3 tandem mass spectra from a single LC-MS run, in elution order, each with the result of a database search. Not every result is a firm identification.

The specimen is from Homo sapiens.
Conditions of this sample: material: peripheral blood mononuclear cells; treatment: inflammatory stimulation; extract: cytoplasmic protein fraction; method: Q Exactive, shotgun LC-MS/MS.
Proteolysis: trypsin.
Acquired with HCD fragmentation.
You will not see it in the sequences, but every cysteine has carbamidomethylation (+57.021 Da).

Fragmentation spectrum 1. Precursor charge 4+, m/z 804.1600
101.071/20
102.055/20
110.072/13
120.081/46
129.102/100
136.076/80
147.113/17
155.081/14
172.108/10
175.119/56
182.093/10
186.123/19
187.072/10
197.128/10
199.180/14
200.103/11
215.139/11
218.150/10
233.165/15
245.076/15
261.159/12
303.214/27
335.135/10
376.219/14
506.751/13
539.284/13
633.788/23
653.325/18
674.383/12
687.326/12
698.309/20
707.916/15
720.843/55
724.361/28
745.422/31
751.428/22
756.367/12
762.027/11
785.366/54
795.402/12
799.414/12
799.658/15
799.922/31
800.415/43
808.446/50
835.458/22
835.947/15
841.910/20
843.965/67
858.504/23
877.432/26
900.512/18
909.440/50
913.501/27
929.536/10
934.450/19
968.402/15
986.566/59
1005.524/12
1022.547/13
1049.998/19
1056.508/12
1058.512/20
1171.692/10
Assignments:
- 175.12: y(1)
- 707.92: y(13)++
- 751.43: y(14)++
- 808.45: y(15)++
- 843.97: y(16)++
- 900.51: y(17)++
- 1022.55: y(19)++
- 200.10: b(2)
- 799.92: y(15)-NH3++
- 835.46: y(16)-NH3++
- 182.09: b(2)-H2O
- 968.40: b(8)-NH3
- 633.79: b(11)-H2O++
- 698.31: b(12)-H2O++
- 101.07: a(1)
- 172.11: a(2)
- 799.41: parent-H2O++++
- 799.66: parent-NH3++++
- 102.06: immonium E
What it could be:
* QAQQERDELADEIANSSGKGALALEEKRR picked at isotope +1: 0.50
* QAQQ(deam)ERDELADEIANSSGKGALALEEKRR: 0.20
* QAQ(deam)QERDELADEIANSSGKGALALEEKRR: 0.20
Species: Homo sapiens

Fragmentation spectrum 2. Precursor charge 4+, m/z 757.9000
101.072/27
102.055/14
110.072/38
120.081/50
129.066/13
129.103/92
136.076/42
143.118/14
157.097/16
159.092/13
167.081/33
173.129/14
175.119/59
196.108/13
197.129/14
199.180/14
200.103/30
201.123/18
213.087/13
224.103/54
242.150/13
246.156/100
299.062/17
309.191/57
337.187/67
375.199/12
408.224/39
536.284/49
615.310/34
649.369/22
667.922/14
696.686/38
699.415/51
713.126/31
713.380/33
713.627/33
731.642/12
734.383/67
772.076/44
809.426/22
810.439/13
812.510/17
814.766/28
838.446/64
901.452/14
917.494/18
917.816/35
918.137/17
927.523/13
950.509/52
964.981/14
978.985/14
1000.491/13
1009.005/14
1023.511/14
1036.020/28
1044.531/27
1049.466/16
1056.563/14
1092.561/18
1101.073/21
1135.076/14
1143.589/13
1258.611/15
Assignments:
- 175.12: y(1)
- 246.16: y(2)
- 375.20: y(3)
- 1009.01: y(16)++
- 1044.53: y(17)++
- 696.69: y(17)+++
- 1101.07: y(18)++
- 734.38: y(18)+++
- 772.08: y(19)+++
- 814.77: y(20)+++
- 838.45: y(21)+++
- 964.98: y(15)-NH3++
- 1000.49: y(16)-NH3++
- 1036.02: y(17)-NH3++
- 1092.56: y(18)-NH3++
- 242.15: int(GIA)
- 101.07: immonium Q
- 102.06: immonium E
What it could be:
* (ac)-M(ox)VGGIAQIIAAQEEMLRKERELEEAR: 0.90
Modifications: acetylation on the N-terminus and oxidation on M1; Elemental formula: C127H218N38O43S2; Precursor error: +7.5 ppm; Share of listed intensity explained: 33%; Species: Homo sapiens; Residues the ladder does not order: M1-I5, A11-E23

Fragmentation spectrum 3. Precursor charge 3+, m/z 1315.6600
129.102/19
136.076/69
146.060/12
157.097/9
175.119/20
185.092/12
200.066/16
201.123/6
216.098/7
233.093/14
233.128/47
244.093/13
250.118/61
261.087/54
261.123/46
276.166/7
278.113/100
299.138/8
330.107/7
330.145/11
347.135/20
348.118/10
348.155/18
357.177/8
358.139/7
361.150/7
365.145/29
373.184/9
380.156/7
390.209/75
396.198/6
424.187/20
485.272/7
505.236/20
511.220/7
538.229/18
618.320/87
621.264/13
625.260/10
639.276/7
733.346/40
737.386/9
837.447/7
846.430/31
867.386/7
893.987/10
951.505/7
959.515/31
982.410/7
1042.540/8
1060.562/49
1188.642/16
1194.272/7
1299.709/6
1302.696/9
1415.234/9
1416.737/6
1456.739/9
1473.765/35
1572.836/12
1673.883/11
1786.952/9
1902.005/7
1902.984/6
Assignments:
- 175.12: y(1)
- 276.17: y(2)
- 390.21: y(3)
- 505.24: y(4)
- 618.32: y(5)
- 733.35: y(6)
- 846.43: y(7)
- 959.52: y(8)
- 1060.56: y(9)
- 1302.70: y(11)
- 1416.74: y(12)
- 1473.77: y(13)
- 737.39: y(13)++
- 1572.84: y(14)
- 1673.88: y(15)
- 837.45: y(15)++
- 1786.95: y(16)
- 893.99: y(16)++
- 1902.01: y(17)
- 951.51: y(17)++
- 1299.71: y(23)++
- 278.11: b(2)
- 365.15: b(3)
- 625.26: b(5)
- 373.18: y(3)-NH3
- 1456.74: y(13)-NH3
- 261.09: b(2)-NH3
- 347.14: b(3)-H2O
- 348.12: b(3)-NH3
- 250.12: a(2)
- 129.10: int(VG-CO)
- 157.10: int(VG)
- 185.09: int(SP)
- 201.12: int(TV)
- 216.10: int(NT)
- 233.13: int(PY-CO)
- 244.09: int(DQ)
- 261.12: int(PY)
- 330.15: int(YSP-H2O)
- 348.16: int(YSP)
- 357.18: int(DQI)
- 424.19: int(PYY)
- 485.27: int(LKDQ)
- 511.22: int(YSPY)
- 538.23: int(PYYN)
- 639.28: int(PYYNT)
- 136.08: immonium Y
What it could be:
* NYSPYYNTIDDLKDQIVDLTVGNNKTLLDIDNTR picked at isotope +1: 0.90
Modifications: none; Elemental formula: C172H271N45O61; Share of listed intensity explained: 88%; Species: Homo sapiens; Residues the ladder does not order: N1-Y2, P4-Y5, Y6-D11, L12-V17, N24-K25